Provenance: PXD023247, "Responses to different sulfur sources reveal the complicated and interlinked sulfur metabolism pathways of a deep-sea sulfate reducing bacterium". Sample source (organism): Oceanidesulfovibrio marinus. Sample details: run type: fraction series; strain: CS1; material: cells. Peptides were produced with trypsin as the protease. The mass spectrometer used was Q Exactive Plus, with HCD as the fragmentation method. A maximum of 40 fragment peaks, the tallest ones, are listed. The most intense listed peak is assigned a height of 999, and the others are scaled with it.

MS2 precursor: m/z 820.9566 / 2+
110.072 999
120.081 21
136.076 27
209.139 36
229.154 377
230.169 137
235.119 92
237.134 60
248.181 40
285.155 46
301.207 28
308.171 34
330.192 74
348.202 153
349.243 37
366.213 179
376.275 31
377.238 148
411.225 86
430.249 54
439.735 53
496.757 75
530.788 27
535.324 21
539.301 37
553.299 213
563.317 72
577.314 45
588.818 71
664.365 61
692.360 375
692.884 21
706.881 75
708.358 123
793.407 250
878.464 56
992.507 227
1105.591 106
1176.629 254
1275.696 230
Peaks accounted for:
110.07,imm. H
229.15,y2
1176.63,b9
1275.70,b10
992.51,b7
366.21,y3
348.20,y3-H2O
230.17,cleaved tag
708.36,b4
1105.59,b8
235.12,int HP
706.88,b11^2
237.13,int VH
878.46,b6
430.25,b2
285.16,int LGN
577.31,b3
209.14,int VH-CO
308.17,int AVH
301.21,b1
120.08,imm. F
Suggested sequence: [TMT6plex]-AEFMLGNIAVHPL
ID confidence: 99%
PTMs: a TMT 6/10/11-plex tag on the N-terminus
Calculated monoisotopic mass: 1639.8959 Da
Precursor error: +1.7 ppm
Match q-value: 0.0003
Precursor neutral mass: 1639.899 Da
Termini: one end was not made by the enzyme